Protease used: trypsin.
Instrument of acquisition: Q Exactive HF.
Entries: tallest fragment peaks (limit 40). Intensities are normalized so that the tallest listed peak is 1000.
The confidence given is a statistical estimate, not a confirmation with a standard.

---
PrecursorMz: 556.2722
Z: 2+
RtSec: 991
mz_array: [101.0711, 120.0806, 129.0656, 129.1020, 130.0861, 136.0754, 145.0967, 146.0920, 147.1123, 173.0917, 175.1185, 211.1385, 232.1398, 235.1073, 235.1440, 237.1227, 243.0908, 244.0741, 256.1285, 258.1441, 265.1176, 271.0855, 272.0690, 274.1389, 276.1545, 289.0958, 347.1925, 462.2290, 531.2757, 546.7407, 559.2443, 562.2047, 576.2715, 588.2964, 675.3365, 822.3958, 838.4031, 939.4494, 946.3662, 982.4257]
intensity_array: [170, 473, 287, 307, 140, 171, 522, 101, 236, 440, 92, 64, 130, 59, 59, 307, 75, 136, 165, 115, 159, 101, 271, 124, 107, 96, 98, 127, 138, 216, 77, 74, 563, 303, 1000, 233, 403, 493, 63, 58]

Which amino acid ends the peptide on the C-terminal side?
The residue is arginine (R).

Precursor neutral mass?
From (m/z − 1.00728) × 2 we get 1110.530 Da.

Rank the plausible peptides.
TATYVNTEGR
Conf.: high, 99%

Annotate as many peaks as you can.
* 136.08 = imm. Y
* 145.10 = a2
* 173.09 = b2
* 175.12 = y1
* 232.14 = y2
* 237.12 = internal TY-CO
* 256.13 = b3-H2O
* 265.12 = internal TY
* 274.14 = b3
* 462.23 = y4
* 559.24 = y5-NH3
* 576.27 = y5
* 675.34 = y6
* 838.40 = y7
* 939.45 = y8
Apparently also in the isolation window: QC[+57.0215]FSGPSAEK, charge 2, m/z 555.75; its peaks: y1 147.11, y2 276.15, b2 289.10, y3 347.19, y5 531.28, y6 588.30, y8 822.40, y9 982.43